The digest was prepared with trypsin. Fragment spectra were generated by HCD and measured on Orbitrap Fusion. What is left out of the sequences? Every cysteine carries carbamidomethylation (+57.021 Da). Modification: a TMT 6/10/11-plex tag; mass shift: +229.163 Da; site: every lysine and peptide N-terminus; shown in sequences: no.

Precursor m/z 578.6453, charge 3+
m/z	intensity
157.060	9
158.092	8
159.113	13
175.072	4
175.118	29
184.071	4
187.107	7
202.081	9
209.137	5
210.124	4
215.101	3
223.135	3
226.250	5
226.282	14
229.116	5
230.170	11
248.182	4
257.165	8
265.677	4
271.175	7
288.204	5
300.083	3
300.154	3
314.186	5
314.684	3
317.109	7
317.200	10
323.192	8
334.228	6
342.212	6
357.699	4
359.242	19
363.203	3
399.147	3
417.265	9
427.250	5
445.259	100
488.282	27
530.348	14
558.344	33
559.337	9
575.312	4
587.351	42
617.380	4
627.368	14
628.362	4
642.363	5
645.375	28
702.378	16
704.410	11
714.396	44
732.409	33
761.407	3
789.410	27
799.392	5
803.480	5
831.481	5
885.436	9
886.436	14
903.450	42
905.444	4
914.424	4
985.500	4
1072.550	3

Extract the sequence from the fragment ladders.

Precursor record: m/z 578.6453 | charge 3+ | neutral mass 1732.914 Da.

y series, C-terminal residue first, counted from water plus a proton (19.018):
y1 175.118: +156.100 = R
y2 288.204: +113.086 = L/I
y3 359.242: +71.038 = A
y4 488.282: +129.040 = E
y5 587.351: +99.069 = V
y6 702.378: +115.027 = D
y7 789.410: +87.032 = S
y8 903.450: +114.040 = N
MH+ minus the last y ion: 830.47 = a gap, not read here

In the b series, reading runs from the N-terminus and begins at a proton (1.007):
b1 317.200: +316.193 = S with the terminal +229.16
b2 445.259: +128.059 = Q
b3 558.344: +113.085 = L/I
b4 645.375: +87.031 = S
b5 732.409: +87.034 = S
b6 831.481: +99.072 = V

Result: SQISSVNSDVEALR, 1732.916 Da (calculated). The mass differences alone cannot distinguish L from I.

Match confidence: 99%
Explained peaks:
175.12 y1 +R
288.20 y2 +L
359.24 y3 +A
488.28 y4 +E
587.35 y5 +V
702.38 y6 +D
789.41 y7 +S
903.45 y8 +N
317.20 b1 +S
445.26 b2 +Q
558.34 b3 +I
645.38 b4 +S
732.41 b5 +S
831.48 b6 +V
158.09 y1-NH3
271.18 y2-NH3
342.21 y3-NH3
885.44 y8-H2O
886.44 y8-NH3
985.50 y9-NH3
427.25 b2-H2O
627.37 b4-H2O
714.40 b5-H2O
417.27 a2
530.35 a3
617.38 a4
704.41 a5
803.48 a6
157.06 internal SS-H2O
159.11 internal SV-CO
175.07 internal SS
184.07 internal NS-H2O
187.11 internal SV
202.08 internal NS
215.10 internal DV
300.15 internal VEA
317.11 internal NSD
230.17 whole tag